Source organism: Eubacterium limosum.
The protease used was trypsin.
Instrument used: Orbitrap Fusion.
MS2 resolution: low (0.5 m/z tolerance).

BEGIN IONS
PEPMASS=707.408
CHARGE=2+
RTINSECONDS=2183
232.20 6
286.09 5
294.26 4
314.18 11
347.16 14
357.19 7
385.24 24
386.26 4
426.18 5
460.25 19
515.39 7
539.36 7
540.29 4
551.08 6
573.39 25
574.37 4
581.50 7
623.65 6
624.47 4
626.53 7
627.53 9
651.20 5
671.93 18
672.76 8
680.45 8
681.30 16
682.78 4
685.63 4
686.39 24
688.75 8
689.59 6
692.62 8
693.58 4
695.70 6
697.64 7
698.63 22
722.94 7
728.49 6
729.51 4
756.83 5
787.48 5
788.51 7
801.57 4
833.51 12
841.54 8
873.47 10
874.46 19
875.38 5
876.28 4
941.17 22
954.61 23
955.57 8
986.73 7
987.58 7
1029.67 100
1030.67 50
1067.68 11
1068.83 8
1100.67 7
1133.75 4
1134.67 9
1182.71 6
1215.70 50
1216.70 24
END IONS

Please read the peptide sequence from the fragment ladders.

Precursor m/z = 707.408, charge = 2+, neutral mass = 1412.801 Da.

y fragments, read from the C-terminus, starting with one water and one proton (19.018):
y2 232.20: +213.18 = perhaps G + R, or N + V (order unknown)
y3 347.16: +114.96 = D
y4 460.25: +113.09 = L/I
y5 573.39: +113.14 = L/I
y6 686.39: +113.00 = L/I
y7 833.51: +147.12 = F
y9 1029.67: +196.16 = perhaps P + V (order unknown)
y10 1100.67: +71.00 = A
y11 1215.70: +115.03 = D
From the last y ion up to MH+: 198.11 = perhaps P + T, or V + V (order unknown)

Stepping through the b ions from the N-terminus, beginning from a proton (1.007):
b 314.18: +313.17 = a gap of unknown composition
b 385.24: +71.06 = A
b 581.50: +196.26 = perhaps P + V (order unknown)
b 728.49: +146.99 = F
b 841.54: +113.05 = L/I
b 954.61: +113.07 = L/I
b 1067.68: +113.07 = L/I
b 1182.71: +115.03 = D
Delta mass, final b ion to full peptide (MH+ minus water): 213.09 = perhaps G + R, or N + V (order unknown)

Sequence with mass gaps: <gap 198.11>DA<gap 196.26>FLLLD<gap 213.18>. L = Leu or Ile.

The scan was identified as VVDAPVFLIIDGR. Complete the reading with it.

198.11 = VV (calculated 198.137)
196.26 = PV (calculated 196.121)
213.18 = GR (calculated 213.123)
The whole peptide comes to 1412.803 Da, against 1412.801 measured.

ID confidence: very high
Labelled peaks: 1029.67 y9; 1215.70 y11; 1030.67 y9 isotope; 573.39 y5; 385.24 b4; 686.39 y6; 1216.70 y11 isotope; 954.61 b9; 698.63 prec-H2O++; 460.25 y4; 347.16 y3; 833.51 y7; 314.18 b3; 1067.68 b10; 841.54 b8; 955.57 b9 isotope; 1068.83 b10 isotope; 515.39 y9++; 357.19 a4; 581.50 b6; 1100.67 y10; 1182.71 b11; 232.20 y2; 728.49 b7; 574.37 y5 isotope; 386.26 b4 isotope